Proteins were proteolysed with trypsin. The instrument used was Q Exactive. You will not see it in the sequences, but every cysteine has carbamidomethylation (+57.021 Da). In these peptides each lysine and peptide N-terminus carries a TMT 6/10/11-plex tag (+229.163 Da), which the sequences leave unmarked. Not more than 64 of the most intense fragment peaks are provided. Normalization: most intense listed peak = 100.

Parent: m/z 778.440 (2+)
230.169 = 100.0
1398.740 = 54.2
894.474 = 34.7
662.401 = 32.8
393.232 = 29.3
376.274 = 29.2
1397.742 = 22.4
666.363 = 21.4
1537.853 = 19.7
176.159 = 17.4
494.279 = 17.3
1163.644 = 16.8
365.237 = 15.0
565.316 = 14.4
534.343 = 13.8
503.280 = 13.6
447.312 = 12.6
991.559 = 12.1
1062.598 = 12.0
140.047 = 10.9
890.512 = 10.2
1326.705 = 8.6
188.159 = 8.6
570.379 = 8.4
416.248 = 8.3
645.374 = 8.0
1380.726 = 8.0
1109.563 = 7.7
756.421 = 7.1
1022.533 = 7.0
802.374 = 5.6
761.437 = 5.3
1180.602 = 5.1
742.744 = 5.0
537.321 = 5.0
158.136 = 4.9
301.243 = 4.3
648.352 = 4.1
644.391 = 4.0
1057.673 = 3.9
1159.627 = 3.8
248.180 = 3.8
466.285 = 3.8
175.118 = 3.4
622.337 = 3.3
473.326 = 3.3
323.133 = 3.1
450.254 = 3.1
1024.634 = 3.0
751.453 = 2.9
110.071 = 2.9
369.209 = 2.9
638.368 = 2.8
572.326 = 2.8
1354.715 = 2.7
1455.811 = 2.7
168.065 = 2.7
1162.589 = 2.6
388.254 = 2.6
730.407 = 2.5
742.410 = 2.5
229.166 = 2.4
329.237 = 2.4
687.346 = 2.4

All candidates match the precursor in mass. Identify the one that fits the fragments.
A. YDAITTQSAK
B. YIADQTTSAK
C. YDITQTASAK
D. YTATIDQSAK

Option D, YTATIDQSAK.

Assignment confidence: 0.99
Ions assigned: tag ion at 230.169, b(6) at 894.474, y(4) at 662.401, b(1) at 393.232, y(1) at 376.274, b(4) at 666.363, b(2) at 494.279, y(9) at 1163.644, a(1) at 365.237, b(3) at 565.316, y(3) at 534.343, y(2) at 447.312, y(7) at 991.559, y(8) at 1062.598, y(6) at 890.512, y(4)-NH3 at 645.374, b(8) at 1109.563, b(7) at 1022.533, b(5)-H2O at 761.437, b(9) at 1180.602, a(3) at 537.321, b(4)-H2O at 648.352, y(4)-H2O at 644.391, a(2) at 466.285, a(4) at 638.368, b(9)-H2O at 1162.589